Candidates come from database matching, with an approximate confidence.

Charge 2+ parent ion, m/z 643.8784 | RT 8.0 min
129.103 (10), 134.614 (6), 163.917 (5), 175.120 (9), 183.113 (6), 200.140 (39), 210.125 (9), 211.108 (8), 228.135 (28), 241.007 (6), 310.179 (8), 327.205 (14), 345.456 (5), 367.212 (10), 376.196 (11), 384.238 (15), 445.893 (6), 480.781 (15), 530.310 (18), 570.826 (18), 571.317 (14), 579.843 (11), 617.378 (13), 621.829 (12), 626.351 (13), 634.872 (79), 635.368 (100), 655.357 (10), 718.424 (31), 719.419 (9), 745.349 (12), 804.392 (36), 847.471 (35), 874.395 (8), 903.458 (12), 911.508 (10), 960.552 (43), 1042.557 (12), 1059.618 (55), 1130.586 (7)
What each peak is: 617.378 -> y5, 718.424 -> y6, 847.471 -> y7, 960.552 -> y8, 480.781 -> y8^2, 1059.618 -> y9, 530.310 -> y9^2, 579.843 -> y10^2, 228.135 -> b2, 327.205 -> b3, 570.826 -> b10^2, 129.103 -> y1-H2O, 210.125 -> b2-H2O, 211.108 -> b2-NH3, 310.179 -> b3-NH3, 200.140 -> a2, 634.872 -> prec-H2O^2, 635.368 -> prec-NH3^2
Interpretation: QVVLETGKERK
Confidence: firm, 99%
Backbone bonds with an ion: 7 of 10; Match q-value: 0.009; Measured neutral mass: 1285.742 Da; Order not shown by the fragments: G7-R10

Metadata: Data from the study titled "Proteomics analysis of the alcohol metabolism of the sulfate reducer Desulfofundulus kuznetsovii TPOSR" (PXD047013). Sample organism: Desulfofundulus sp. TPOSR. The sample: strain: TPOSR (DSM 110707); genome: GCF_011393055.1; material: cells; treatment: methanol (20 mM) as electron donor; time: mid-exponential phase. Digestion protease: trypsin. The instrument in this experiment was Orbitrap Exploris 480; ions were fragmented by HCD.